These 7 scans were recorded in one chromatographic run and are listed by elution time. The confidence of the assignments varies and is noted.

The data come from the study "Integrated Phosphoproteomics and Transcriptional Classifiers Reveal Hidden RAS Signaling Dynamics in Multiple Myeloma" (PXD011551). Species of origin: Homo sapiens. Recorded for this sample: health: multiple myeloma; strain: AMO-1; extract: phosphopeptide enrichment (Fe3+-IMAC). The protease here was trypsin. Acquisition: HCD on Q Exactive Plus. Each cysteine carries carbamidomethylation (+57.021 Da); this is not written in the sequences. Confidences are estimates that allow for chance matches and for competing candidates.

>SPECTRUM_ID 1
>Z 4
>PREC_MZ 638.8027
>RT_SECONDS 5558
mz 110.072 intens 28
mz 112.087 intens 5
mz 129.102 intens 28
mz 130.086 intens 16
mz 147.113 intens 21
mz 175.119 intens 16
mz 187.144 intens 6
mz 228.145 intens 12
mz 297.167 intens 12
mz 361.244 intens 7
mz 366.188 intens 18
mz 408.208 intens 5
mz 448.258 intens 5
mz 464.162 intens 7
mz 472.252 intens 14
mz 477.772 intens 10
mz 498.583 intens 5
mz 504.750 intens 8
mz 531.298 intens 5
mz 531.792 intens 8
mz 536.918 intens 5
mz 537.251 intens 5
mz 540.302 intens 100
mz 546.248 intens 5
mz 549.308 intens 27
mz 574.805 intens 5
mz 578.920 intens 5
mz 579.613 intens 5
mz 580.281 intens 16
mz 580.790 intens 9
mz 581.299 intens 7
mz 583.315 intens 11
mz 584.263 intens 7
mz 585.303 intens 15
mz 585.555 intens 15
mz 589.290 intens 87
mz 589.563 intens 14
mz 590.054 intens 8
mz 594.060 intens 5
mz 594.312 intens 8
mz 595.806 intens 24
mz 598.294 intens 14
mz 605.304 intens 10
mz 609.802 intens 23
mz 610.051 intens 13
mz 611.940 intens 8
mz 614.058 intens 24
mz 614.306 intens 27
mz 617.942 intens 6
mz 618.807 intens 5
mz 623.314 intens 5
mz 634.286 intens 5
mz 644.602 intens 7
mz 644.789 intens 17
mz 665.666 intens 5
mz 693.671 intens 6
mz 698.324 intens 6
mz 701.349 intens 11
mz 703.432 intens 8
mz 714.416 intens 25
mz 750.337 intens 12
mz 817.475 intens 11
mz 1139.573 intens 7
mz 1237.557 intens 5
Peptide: LRSDSHSRS[Phospho]LS[Phospho]PNHNTLQTLK isolated at M+1
Confidence: long shot, 30%
Alternatives: LRSDSHS[Phospho]RSLS[Phospho]PNHNTLQTLK isolated at M+1 [long shot, 30%]; LRSDS[Phospho]HSRSLS[Phospho]PNHNTLQTLK isolated at M+1 [long shot, 20%]
Localization is not certain.
Neutral mass: 2551.182 Da (M+1 peak)
Ions assigned for the first candidate: {"147.113": "y1", "361.244": "y3", "703.432": "y6", "817.475": "y7", "477.772": "y8²⁺", "583.315": "y10²⁺", "472.252": "b4", "129.102": "y1-H2O", "130.086": "y1-NH3", "574.805": "y10-NH3²⁺", "504.750": "b9-H3PO4²⁺", "644.789": "b11-H3PO4²⁺", "750.337": "b13-H3PO4²⁺", "614.058": "p-H3PO4⁴⁺", "634.286": "p-NH3⁴⁺", "110.072": "immonium H", "112.087": "immonium R-NH3", "614.306": "p-H3PO4⁴⁺ isotope"}

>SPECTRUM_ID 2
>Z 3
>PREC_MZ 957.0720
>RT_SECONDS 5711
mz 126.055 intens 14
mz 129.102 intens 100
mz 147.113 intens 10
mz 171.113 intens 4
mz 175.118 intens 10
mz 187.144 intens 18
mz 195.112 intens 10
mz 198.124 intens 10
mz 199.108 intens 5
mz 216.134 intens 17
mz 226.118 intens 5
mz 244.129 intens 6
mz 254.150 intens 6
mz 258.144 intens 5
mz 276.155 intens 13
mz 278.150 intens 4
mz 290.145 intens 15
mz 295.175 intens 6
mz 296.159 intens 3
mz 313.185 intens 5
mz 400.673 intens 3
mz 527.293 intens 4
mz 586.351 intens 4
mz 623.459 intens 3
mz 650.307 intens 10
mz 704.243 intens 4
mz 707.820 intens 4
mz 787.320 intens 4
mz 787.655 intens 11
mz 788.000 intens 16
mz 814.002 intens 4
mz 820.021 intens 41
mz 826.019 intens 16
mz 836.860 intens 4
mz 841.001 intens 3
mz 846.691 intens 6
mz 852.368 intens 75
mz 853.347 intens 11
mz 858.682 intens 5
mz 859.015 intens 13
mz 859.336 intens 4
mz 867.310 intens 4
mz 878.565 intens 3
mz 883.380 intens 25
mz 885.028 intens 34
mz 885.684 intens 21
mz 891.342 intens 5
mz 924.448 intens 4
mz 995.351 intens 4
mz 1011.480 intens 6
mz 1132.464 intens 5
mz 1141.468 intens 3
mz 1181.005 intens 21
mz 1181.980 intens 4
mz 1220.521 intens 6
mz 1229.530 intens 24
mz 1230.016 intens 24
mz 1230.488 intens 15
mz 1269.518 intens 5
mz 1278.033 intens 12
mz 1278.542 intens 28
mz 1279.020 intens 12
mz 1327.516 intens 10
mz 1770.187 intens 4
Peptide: SKPPPTYES[Phospho]EEEDKCKPMSYEEK isolated at M+1
Confidence: toss-up, 60%
Alternatives: SKPPPT[Phospho]YESEEEDKCKPMSYEEK isolated at M+1 [long shot, 35%]
Localization is not certain.
Neutral mass: 2868.194 Da (M+1 peak)
Ions assigned for the first candidate: {"147.113": "y1", "276.155": "y2", "883.380": "y7", "1011.480": "y8", "650.307": "y10²⁺", "707.820": "y11²⁺", "836.860": "y13²⁺", "885.028": "y21³⁺", "216.134": "b2", "313.185": "b3", "254.150": "b5²⁺", "129.102": "y1-H2O", "258.144": "y2-H2O", "1132.464": "y18-H3PO4²⁺", "1181.005": "y19-H3PO4²⁺", "1229.530": "y20-H3PO4²⁺", "198.124": "b2-H2O", "199.108": "b2-NH3", "295.175": "b3-H2O", "296.159": "b3-NH3"}

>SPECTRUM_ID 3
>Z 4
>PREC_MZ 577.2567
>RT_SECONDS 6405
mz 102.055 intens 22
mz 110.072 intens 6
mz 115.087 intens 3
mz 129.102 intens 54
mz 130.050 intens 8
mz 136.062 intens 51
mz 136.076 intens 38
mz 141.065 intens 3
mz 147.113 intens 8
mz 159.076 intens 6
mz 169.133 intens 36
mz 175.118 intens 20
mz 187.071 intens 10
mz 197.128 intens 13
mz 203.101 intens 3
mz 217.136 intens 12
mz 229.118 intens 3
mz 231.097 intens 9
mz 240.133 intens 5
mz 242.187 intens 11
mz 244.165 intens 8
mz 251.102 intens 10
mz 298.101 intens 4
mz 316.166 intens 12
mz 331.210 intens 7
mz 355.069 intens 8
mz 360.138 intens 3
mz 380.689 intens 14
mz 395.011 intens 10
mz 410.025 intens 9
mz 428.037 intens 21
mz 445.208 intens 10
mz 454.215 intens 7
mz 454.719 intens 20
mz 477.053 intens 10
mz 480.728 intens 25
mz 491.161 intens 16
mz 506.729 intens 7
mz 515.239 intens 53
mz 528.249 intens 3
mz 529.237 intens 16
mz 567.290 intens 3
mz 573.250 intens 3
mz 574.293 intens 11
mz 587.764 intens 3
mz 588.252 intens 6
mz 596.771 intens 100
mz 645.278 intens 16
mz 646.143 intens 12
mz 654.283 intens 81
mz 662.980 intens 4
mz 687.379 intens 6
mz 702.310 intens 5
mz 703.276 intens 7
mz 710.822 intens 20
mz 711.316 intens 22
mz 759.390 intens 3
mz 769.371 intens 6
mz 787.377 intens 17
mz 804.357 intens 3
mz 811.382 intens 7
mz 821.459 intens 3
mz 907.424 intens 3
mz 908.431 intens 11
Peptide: LKTEEGEIDYS[Phospho]AEEGENRR isolated at M+1
Confidence: very likely, 95%
Alternatives: none in contention
Mods: phosphorylation on S11
Elemental formula: C91H146N27O41P
Share of listed intensity explained: 50%
Neutral mass: 2304.998 Da (M+1 peak)
Ions assigned: {"175.118": "y1", "316.166": "y5²⁺", "380.689": "y6²⁺", "445.208": "y7²⁺", "480.728": "y8²⁺", "703.276": "y11²⁺", "242.187": "b2", "787.377": "b7", "515.239": "y9-H3PO4²⁺", "596.771": "y10-H3PO4²⁺", "654.283": "y11-H3PO4²⁺", "710.822": "y12-H3PO4²⁺", "769.371": "b7-H2O", "759.390": "a7", "159.076": "int(EG-CO)", "187.071": "int(EG)", "203.101": "int(TE-CO)", "229.118": "int(ID)", "231.097": "int(TE)", "360.138": "int(TEE)", "102.055": "immonium E", "136.076": "immonium Y"}

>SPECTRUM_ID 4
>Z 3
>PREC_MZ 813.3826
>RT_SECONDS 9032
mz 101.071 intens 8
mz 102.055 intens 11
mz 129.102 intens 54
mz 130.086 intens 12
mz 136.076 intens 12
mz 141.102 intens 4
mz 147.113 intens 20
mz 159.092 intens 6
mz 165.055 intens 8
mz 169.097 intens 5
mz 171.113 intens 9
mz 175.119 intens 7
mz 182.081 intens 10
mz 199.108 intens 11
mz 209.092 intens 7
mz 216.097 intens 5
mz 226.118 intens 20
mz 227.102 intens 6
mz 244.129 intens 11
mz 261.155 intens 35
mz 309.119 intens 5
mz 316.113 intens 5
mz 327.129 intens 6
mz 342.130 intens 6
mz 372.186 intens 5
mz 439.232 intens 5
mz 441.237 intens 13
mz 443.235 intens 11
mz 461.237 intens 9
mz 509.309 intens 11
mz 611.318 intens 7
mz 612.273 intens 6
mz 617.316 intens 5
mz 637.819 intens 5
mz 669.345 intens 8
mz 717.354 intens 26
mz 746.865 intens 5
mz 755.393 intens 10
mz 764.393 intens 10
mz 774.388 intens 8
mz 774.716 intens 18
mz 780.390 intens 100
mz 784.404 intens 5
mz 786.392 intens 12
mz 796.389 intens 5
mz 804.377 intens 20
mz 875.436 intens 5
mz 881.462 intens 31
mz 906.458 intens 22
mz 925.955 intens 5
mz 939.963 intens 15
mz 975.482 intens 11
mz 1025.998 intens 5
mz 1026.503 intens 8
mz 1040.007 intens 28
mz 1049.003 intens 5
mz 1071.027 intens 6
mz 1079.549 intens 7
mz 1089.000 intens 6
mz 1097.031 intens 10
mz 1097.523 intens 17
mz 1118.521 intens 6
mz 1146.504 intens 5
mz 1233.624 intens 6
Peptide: PTWGARPAS[Phospho]PDRFAVSAEAENK isolated at M+1
Confidence: near certain, 98%
Alternatives: none in contention
Mods: phosphorylation on S9
Elemental formula: C103H158N31O36P
Share of listed intensity explained: 56%
Neutral mass: 2437.126 Da (M+1 peak)
Ions assigned: {"147.113": "y1", "261.155": "y2", "461.237": "y4", "611.318": "y11²⁺", "717.354": "y13²⁺", "199.108": "b2", "669.345": "b6", "1089.000": "b20²⁺", "129.102": "y1-H2O", "130.086": "y1-NH3", "244.129": "y2-NH3", "372.186": "y3-H2O", "1071.027": "y20-H3PO4²⁺", "906.458": "b9-H3PO4", "637.819": "b12-H3PO4²⁺", "875.436": "b17-H3PO4²⁺", "939.963": "b18-H3PO4²⁺", "975.482": "b19-H3PO4²⁺", "1040.007": "b20-H3PO4²⁺", "1097.031": "b21-H3PO4²⁺", "171.113": "a2", "780.390": "p-H3PO4³⁺", "141.102": "int(PA-CO)", "169.097": "int(PA)", "102.055": "immonium E", "159.092": "immonium W"}

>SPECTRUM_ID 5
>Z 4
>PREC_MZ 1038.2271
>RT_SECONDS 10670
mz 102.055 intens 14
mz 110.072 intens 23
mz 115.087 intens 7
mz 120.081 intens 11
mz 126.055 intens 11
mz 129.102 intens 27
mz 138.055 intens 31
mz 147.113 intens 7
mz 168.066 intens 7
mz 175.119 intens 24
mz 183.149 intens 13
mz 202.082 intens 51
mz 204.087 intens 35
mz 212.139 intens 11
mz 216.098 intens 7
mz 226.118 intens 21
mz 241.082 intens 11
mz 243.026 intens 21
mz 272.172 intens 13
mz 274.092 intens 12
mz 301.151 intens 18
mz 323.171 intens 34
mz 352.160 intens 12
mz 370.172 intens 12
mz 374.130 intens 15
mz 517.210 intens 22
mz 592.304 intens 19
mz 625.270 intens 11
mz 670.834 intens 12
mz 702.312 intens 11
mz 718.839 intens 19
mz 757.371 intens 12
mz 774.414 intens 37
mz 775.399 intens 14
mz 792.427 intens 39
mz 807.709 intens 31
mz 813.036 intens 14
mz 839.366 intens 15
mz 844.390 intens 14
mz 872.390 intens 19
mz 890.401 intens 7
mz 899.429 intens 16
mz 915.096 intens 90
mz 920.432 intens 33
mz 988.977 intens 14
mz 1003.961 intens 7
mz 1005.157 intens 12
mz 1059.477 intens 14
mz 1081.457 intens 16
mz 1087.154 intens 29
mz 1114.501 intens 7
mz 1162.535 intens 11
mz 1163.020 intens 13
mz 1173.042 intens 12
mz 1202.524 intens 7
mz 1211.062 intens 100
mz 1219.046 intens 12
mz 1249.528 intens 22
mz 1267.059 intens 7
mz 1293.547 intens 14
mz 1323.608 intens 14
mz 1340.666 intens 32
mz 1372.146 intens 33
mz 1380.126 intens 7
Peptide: SGPIS[Phospho]PASIPGSQM[Oxidation]PPQPPGSQSESSSHPALSQSPMPQER isolated at M+1
Confidence: likely, 70%
Alternatives: S[Phospho]GPISPASIPGSQM[Oxidation]PPQPPGSQSESSSHPALSQSPMPQER isolated at M+1 [long shot, 15%]
Localization is not certain.
Neutral mass: 4148.879 Da (M+1 peak)
Ions assigned for the first candidate: {"175.119": "y1", "757.371": "y6", "844.390": "y7", "1059.477": "y9", "1340.666": "y12", "670.834": "y12²⁺", "1162.535": "y22²⁺", "1211.062": "y23²⁺", "807.709": "y23³⁺", "1323.608": "y25²⁺", "1372.146": "y26²⁺", "915.096": "y26³⁺", "1087.154": "y31³⁺", "890.401": "b9", "1202.524": "y23-NH3²⁺", "592.304": "b7-H3PO4", "792.427": "b9-H3PO4", "872.390": "b9-H2O", "216.098": "int(SQ)", "226.118": "int(PQ)", "323.171": "int(PPQ)", "370.172": "int(PGSQ)", "517.210": "int(PGSQM[Oxidation])", "102.055": "immonium E", "110.072": "immonium H"}

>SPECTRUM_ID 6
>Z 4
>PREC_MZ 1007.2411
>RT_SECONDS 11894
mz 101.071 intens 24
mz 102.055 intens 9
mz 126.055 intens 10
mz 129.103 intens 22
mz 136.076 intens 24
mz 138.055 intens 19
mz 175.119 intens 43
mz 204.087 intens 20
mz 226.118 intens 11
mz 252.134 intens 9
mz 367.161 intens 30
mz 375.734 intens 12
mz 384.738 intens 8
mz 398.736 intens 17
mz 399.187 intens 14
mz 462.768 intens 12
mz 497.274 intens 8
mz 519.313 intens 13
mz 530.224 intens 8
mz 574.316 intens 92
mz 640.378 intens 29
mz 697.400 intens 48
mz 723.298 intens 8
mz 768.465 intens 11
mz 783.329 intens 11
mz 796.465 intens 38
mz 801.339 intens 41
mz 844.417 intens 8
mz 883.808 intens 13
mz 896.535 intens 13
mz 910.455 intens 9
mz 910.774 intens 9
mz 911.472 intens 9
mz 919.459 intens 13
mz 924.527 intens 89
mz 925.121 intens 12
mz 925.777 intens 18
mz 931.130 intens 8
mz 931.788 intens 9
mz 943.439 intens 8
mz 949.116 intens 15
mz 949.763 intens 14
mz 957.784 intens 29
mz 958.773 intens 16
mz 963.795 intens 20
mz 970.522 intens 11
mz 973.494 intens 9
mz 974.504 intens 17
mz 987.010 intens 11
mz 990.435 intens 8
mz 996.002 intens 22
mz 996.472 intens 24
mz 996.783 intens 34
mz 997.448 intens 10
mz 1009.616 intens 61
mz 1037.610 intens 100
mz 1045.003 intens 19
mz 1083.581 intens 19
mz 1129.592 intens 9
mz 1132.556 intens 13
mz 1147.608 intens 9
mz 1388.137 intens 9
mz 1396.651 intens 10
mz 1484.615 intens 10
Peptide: RVVLGDGVQLPPGDYSTT[Phospho]PGGTLFSTT[Phospho]PGGTRIIYDR isolated at M+2
Confidence: long shot, 15%
Alternatives: RVVLGDGVQLPPGDYSTT[Phospho]PGGTLFS[Phospho]TTPGGTRIIYDR isolated at M+2 [long shot, 15%]; RVVLGDGVQLPPGDYS[Phospho]TTPGGTLFSTT[Phospho]PGGTRIIYDR isolated at M+2 [long shot, 10%]; RVVLGDGVQLPPGDYS[Phospho]TTPGGTLFS[Phospho]TTPGGTRIIYDR isolated at M+2 [long shot, 10%]
Localization is not certain.
Neutral mass: 4024.935 Da (M+2 peak)
Ions assigned for the first candidate: {"175.119": "y1", "497.274": "y8²⁺", "1147.608": "y10", "574.316": "y10²⁺", "996.472": "y18²⁺", "1045.003": "y19²⁺", "640.378": "b6", "697.400": "b7", "796.465": "b8", "398.736": "b8²⁺", "924.527": "b9", "462.768": "b9²⁺", "1037.610": "b10", "519.313": "b10²⁺", "1396.651": "y26-H3PO4²⁺", "896.535": "a9", "1009.616": "a10", "252.134": "int(PPG)", "367.161": "int(PPGD)", "530.224": "int(PPGDY)", "101.071": "immonium Q", "136.076": "immonium Y"}

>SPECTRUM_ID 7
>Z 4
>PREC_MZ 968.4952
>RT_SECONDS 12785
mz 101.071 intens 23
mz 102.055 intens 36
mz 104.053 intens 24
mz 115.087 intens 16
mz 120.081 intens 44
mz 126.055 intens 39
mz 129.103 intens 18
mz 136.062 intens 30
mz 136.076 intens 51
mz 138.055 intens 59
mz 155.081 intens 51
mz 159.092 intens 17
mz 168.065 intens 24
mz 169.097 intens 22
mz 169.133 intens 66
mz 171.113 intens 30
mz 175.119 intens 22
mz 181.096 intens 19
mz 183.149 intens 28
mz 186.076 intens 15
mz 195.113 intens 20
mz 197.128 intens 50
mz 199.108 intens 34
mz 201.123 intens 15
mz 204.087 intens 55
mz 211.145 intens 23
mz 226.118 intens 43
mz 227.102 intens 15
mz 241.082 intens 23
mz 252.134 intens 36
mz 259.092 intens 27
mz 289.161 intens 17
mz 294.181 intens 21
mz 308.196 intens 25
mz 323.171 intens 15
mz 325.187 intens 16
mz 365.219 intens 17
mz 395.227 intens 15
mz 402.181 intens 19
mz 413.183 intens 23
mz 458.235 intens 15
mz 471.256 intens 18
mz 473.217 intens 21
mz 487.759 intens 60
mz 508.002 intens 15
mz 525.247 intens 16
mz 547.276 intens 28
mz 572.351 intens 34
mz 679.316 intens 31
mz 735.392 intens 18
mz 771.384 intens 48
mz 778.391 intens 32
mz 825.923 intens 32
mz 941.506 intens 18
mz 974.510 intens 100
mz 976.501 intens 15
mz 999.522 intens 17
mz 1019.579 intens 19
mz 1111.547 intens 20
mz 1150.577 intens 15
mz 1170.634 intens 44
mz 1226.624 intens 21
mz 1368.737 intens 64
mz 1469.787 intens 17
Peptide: AMQAAGQIPAT[Phospho]ALLPTMTPDGLAVTPTPVPVVGSQMTR isolated at M+2
Confidence: toss-up, 60%
Alternatives: AMQAAGQIPATALLPTMT[Phospho]PDGLAVTPTPVPVVGSQMTR isolated at M+2 [long shot, 25%]; AMQAAGQIPATALLPT[Phospho]MTPDGLAVTPTPVPVVGSQMTR isolated at M+2 [long shot, 5%]
Localization is not certain.
Neutral mass: 3869.952 Da (M+2 peak)
Ions assigned for the first candidate: {"175.119": "y1", "679.316": "y6", "778.391": "y7", "974.510": "y9", "487.759": "y9²⁺", "1170.634": "y11", "1368.737": "y13", "1469.787": "y14", "735.392": "y14²⁺", "1226.624": "y24²⁺", "402.181": "b4", "473.217": "b5", "771.384": "b8", "294.181": "int(PVP)", "395.227": "int(PTPV)", "101.071": "immonium Q", "104.053": "immonium M"}